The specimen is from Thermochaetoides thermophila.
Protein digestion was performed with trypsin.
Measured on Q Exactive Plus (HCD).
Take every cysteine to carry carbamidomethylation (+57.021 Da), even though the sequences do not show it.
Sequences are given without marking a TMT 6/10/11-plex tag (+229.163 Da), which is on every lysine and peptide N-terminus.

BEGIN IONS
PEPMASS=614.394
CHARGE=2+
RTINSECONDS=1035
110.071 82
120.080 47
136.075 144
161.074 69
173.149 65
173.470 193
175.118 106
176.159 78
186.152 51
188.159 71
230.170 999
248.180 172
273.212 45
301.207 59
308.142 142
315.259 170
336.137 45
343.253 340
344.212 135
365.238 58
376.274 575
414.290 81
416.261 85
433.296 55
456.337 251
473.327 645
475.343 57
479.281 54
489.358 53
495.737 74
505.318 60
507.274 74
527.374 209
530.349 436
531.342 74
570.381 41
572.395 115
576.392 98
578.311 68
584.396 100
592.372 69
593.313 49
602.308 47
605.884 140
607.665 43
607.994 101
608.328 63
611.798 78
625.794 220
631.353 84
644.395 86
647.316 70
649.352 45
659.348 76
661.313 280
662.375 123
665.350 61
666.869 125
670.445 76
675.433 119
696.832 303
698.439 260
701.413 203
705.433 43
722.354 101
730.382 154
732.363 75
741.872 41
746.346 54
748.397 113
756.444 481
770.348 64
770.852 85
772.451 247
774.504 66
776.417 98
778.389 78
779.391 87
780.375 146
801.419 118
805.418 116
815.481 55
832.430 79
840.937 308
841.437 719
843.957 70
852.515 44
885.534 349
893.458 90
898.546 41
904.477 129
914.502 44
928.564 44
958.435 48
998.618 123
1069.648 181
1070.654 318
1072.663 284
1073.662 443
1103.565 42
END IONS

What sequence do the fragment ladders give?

Precursor record: m/z 614.394 | charge 2+ | neutral mass 1226.773 Da.

y ions read from the C-terminal end; the starting point is water plus a proton (19.018):
y1 376.274: +357.256 = K(+229.16)
y2 433.296: +57.022 = G
y3 530.349: +97.053 = P
y4 644.395: +114.046 = N
y5 701.413: +57.018 = G
y6 772.451: +71.038 = A
y7 885.534: +113.083 = L/I
From: last y ion; to: whole peptide (MH+); difference: 342.25 = L/I with the terminal +229.16

Starting from a proton (1.007), the b series reads from the N-terminus:
b1 343.253: +342.246 = L/I with the terminal +229.16
b2 456.337: +113.084 = L/I
b3 527.374: +71.037 = A
b4 584.396: +57.022 = G
b5 698.439: +114.043 = N
b7 852.515: +154.076 = a gap that may be G + P (this step gives no order)
From the final b ion to the full peptide (MH+, water subtracted): 357.26 = K(+229.16)

matched_peptide = ILAGNPGK; calculated_mass = 1226.775 Da. Note that the steps do not separate L from I.

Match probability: 99%
Marked peaks:
* 230.170 = cleaved tag
* 315.259 = a1
* 343.253 = b1
* 376.274 = y1
* 433.296 = y2
* 456.337 = b2
* 527.374 = b3
* 530.349 = y3
* 584.396 = b4
* 605.884 = p-NH3^2+
* 644.395 = y4
* 670.445 = a5
* 698.439 = b5
* 701.413 = y5
* 772.451 = y6
* 852.515 = b7
* 885.534 = y7
Probably co-isolated: TDFETGQQESIK (3+, m/z 614.33): y2 489.358, y3 576.392, b3 593.313, y4 705.433, b4 722.354